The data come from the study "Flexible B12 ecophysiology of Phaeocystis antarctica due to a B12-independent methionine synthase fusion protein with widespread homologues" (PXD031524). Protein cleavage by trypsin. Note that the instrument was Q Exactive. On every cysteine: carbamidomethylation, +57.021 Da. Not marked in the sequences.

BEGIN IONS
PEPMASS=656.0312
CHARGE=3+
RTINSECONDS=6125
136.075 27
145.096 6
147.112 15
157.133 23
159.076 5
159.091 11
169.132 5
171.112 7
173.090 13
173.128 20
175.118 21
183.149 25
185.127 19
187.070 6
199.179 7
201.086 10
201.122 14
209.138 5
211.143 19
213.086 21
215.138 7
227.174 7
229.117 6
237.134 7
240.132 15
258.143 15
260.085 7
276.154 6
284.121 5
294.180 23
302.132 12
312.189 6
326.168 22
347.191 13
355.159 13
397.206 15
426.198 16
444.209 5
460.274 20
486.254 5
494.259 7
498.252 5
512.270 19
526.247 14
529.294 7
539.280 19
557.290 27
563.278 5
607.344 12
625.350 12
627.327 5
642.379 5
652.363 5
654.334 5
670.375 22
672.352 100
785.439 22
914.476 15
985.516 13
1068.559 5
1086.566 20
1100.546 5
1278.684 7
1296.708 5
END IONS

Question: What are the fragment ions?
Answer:
| m/z | ion |
|---|---|
| 147.112 | y1 |
| 276.154 | y2 |
| 347.191 | y3 |
| 460.274 | y4 |
| 672.352 | y6 |
| 785.439 | y7 |
| 914.476 | y8 |
| 985.516 | y9 |
| 1086.566 | y10 |
| 1296.708 | y12 |
| 185.127 | b2 |
| 444.209 | b5 |
| 557.290 | b6 |
| 670.375 | b7 |
| 258.143 | y2-H2O |
| 654.334 | y6-H2O |
| 1068.559 | y10-H2O |
| 1278.684 | y12-H2O |
| 426.198 | b5-H2O |
| 539.280 | b6-H2O |
| 652.363 | b7-H2O |
| 157.133 | a2 |
| 529.294 | a6 |
| 642.379 | a7 |
| 145.096 | internal-TA-CO |
| 159.076 | internal-AD-CO |
| 173.090 | internal-TA |
| 173.128 | internal-SL-CO |
| 183.149 | internal-IP-CO |
| 187.070 | internal-AD |
| 199.179 | internal-LI-CO |
| 201.086 | internal-AE |
| 201.122 | internal-SL |
| 211.143 | internal-IP |
| 213.086 | internal-PD |
| 215.138 | internal-LT |
| 227.174 | internal-LI |
| 229.117 | internal-DL |
| 260.085 | internal-DGS |
| 284.121 | internal-TAE-H2O |
| 294.180 | internal-PLT-H2O |
| 302.132 | internal-TAE |
| 312.189 | internal-PLT |
| 326.168 | internal-IPD |
| 397.206 | internal-PDLA |
| 512.270 | internal-PLTAE |
| 526.247 | internal-PDLAE |
| 625.350 | internal-PLTAEI |

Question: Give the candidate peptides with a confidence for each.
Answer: LADGSLIPLTAEIPDLAEK
Probability: 99%

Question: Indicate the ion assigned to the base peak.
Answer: Assignment for m/z 672.352: y6, i.e. the last 6 residues (PDLAEK), charge 1+.

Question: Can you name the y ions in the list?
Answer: y1, y2, y3, y4, y6, y7, y8, y9, y10 and y12.

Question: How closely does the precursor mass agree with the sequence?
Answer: Error in ppm: +2.4 (calculated m/z 656.0296).

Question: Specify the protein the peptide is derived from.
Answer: Uncharacterized protein (PANT1444_LOCUS461, A0A7S0DVM9), residues 266 to 284.